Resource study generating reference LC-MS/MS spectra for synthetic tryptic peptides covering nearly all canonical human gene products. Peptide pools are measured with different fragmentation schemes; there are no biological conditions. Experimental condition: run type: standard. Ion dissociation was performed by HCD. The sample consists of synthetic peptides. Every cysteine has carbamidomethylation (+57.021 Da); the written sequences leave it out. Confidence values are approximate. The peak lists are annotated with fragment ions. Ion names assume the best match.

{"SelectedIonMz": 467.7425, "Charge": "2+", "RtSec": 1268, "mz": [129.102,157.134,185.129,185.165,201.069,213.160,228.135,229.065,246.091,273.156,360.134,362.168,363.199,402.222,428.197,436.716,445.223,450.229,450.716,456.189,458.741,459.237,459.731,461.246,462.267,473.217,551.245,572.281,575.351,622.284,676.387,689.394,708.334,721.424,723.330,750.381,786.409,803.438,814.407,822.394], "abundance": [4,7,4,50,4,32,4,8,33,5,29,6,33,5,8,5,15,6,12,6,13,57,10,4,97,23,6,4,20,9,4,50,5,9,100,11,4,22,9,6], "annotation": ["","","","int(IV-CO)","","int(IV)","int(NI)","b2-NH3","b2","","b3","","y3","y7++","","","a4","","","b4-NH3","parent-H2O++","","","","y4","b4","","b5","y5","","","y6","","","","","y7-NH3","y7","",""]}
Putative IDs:
1) MNNIVSTR [99%]
Mods: none | Elemental formula: C37H67N13O13S | Calculated mass: 933.4702 Da | Precursor mass error: +0.3 ppm | Bonds covered: 5 of 7 | Measured neutral mass: 933.470 Da | Residues the ladder does not order: S6-R8